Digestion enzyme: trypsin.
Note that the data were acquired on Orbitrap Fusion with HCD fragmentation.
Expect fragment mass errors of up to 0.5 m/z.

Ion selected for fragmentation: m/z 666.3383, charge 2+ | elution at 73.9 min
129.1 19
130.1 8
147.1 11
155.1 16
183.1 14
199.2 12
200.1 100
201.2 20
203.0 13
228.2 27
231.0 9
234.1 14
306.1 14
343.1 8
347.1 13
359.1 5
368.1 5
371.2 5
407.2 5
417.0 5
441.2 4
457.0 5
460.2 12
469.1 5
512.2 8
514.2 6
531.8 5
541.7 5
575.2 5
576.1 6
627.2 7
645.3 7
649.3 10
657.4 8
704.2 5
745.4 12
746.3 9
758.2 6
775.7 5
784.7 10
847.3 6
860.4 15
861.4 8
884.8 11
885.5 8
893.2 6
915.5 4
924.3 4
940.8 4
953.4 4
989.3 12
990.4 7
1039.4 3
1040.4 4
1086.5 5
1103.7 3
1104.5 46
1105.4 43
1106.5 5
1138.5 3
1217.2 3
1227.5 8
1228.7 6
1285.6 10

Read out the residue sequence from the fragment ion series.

The precursor at m/z 666.3383 with charge 2+ has a neutral mass of 1330.662 Da.

y series read C-terminus first; origin at water plus a proton (19.018):
y1 147.1: +128.1 = K/Q
y2 234.1: +87.0 = S
y3 347.1: +113.0 = L/I
y4 460.2: +113.1 = L/I
y5 575.2: +115.0 = D
y7 745.4: +170.2 = possibly A + V, or G + L/I (order not shown)
y8 860.4: +115.0 = D
y9 989.3: +128.9 = E
y10 1104.5: +115.2 = D
Interval from the last y ion to the full peptide (MH+): 227.2 = possibly A + R, or K/Q + V, or L/I + N (order not shown)

b fragments, read from the N-terminus, starting with one proton (1.007):
b2 228.2: +227.2 = possibly A + R, or K/Q + V, or L/I + N (order not shown)
b3 343.1: +114.9 = D

Combined: <227.2>DED<170.2>DLLS(K/Q). These steps give only the mass of each gap. Each L may be isoleucine.

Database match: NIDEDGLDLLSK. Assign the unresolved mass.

The gap of 227.2 is NI, calculated 227.127.
The gap of 170.2 is GL, calculated 170.106.
Calculated mass 1330.662 Da; observed 1330.662 Da.

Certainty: high
Fragment matches: 129.1 = y1-H2O; 147.1 = y1; 200.1 = a2; 228.2 = b2; 234.1 = y2; 343.1 = b3; 347.1 = y3; 460.2 = y4; 575.2 = y5; 627.2 = b6-NH3; 657.4 = prec-H2O++; 745.4 = y7; 860.4 = y8; 861.4 = y8 iso1; 989.3 = y9; 990.4 = y9 iso1; 1086.5 = y10-H2O; 1104.5 = y10